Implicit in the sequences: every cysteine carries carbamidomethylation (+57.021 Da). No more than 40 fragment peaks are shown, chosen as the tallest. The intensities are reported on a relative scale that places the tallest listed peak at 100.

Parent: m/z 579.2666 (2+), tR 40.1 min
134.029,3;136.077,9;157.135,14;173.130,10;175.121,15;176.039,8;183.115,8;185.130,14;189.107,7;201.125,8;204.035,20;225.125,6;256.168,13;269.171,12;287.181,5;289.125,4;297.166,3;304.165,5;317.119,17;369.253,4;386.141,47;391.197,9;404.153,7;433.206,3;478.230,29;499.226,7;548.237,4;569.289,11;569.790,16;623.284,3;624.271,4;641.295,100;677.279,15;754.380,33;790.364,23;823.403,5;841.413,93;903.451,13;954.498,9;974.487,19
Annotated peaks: 641.30 = y5, 841.41 = y7, 754.38 = y6, 478.23 = y4, 175.12 = y1, 173.13 = int IS-CO, 391.20 = y3, 136.08 = immonium Y, 954.50 = y8, 201.13 = int IS, 183.12 = int IS-H2O, 304.17 = y2, 823.40 = y7-H2O, 624.27 = y5-NH3, 623.28 = y5-H2O
Peptide candidates: {"[+43.0058]-CISIYSSER": "highly likely, 90%"}
Mods: carbamylation on the N-terminus | Chemical formula: C47H76N14O18S | Monoisotopic mass: 1156.5183 Da | Precursor error: +0.3 ppm | Matched intensity: 54% | Backbone bonds with an ion: 8 of 8 | Protein match: Semaphorin-7A (SEMA7A, O75326) | Residues: 518-526 | Species: Homo sapiens | Order not fixed by the main ion series: none

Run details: Taxon: Homo sapiens. Protein cleavage by trypsin. Fragmentation technique: HCD.